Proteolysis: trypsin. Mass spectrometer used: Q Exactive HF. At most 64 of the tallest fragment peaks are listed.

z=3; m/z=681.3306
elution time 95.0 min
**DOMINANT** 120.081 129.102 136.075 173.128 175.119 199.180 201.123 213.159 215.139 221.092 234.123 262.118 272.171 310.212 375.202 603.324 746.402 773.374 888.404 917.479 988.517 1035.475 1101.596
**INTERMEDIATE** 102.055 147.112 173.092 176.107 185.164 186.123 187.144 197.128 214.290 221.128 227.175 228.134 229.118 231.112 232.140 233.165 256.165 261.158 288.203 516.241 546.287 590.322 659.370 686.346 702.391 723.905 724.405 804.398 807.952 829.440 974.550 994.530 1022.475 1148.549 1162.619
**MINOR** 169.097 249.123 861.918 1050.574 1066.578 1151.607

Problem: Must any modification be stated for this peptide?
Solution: Yes, it has oxidation on M12.

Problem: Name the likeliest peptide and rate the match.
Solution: YGVDTGKDLAEM(ox)SLEELR (confidence 0.99)

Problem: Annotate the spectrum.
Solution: 102.055 (immonium E), 136.075 (immonium Y), 175.119 (y1+), 221.092 (b2+), 288.203 (y2+), 546.287 (y4+), 659.370 (y5+), 746.402 (y6+), 804.398 (y14++), 829.440 (y7-CH4SO+), 861.918 (y15++), 1022.475 (y8+)
Looks chimeric with: LTLFDSGLDEPR (2+), giving 215.139 (b2+), 272.171 (y2+), 516.241 (y4+), 686.346 (y6+), 773.374 (y7+), 888.404 (y8+), 1035.475 (y9+), 1148.549 (y10+)